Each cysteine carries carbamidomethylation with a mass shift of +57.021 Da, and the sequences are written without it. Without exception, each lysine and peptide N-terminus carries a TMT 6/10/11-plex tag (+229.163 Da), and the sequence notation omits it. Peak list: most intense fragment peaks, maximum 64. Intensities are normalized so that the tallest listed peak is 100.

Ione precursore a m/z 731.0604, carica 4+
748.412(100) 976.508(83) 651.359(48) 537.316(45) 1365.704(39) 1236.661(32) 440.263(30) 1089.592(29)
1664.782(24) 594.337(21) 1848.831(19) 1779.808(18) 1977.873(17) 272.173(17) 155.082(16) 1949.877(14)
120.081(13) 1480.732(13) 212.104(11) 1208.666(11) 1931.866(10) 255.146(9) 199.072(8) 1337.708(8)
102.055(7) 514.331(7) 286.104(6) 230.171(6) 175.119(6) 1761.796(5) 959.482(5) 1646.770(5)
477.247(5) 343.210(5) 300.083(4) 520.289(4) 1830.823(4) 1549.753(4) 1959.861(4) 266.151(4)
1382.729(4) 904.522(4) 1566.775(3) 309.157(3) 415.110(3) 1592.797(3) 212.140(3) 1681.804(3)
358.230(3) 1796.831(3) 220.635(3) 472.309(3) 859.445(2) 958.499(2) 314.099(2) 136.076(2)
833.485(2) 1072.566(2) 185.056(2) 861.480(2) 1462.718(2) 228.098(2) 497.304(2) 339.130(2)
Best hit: QRPSYDIFEDS[+79.9663]DDS[+79.9663]EPGGPPAPR
Reliability: 99%
Runners-up: none
Molecular formula: C116[13C]4H180N31[15N]O49P2
Calculated monoisotopic mass: 2920.2157 Da
Backbone bonds with an ion: 16 of 22
From protein: Histone-lysine N-methyltransferase 2B (KMT2B, Q9UMN6)
Measured neutral mass: 2920.212 Da
Order taken from the database: P3-Y5, S11-E15
Peaks accounted for:
  748.412 y8
  976.508 b6
  651.359 y7
  537.316 y5
  1365.704 b9
  1236.661 b8
  440.263 y4
  1089.592 b7
  1664.782 b12-H3PO4
  594.337 y6
  1779.808 b13-H3PO4
  272.173 y2
  155.082 internal PG
  120.081 immonium F
  1480.732 b10
  212.104 internal PGG
  1208.666 a8
  255.146 y2-NH3
  1337.708 a9
  102.055 immonium E
  514.331 b2
  230.171 cleaved tag
  175.119 y1
  959.482 b6-NH3
  477.247 internal PGGPPA
  343.210 y3
  520.289 y5-NH3
  1549.753 b11-H3PO4
  266.151 internal PPA
  309.157 internal PGGP
  358.230 b1
  220.635 y4^2
  859.445 y9-H2O
  958.499 b6-H2O
  136.076 immonium Y
  833.485 a5
  1072.566 b7-NH3
  861.480 b5
  1462.718 b10-H2O
  497.304 b2-NH3

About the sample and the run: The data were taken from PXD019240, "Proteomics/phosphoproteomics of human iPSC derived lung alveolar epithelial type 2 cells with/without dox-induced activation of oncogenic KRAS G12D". The sample was obtained from Homo sapiens. Sample details: strain: iPSC line with NKX2-1 GFP and SFTPC tdTomato reporters; material: iPSC-derived alveolar epithelial type 2 cells; genotype: doxycycline-inducible KRAS G12D in AAVS1; extract: phosphopeptide enrichment; tmt mix: doxycycline vs vehicle. Enzymatic digestion was performed using trypsin. Instrument of acquisition: Q Exactive HF-X. Fragments with a clear isotope pattern were recalculated as singly charged ions.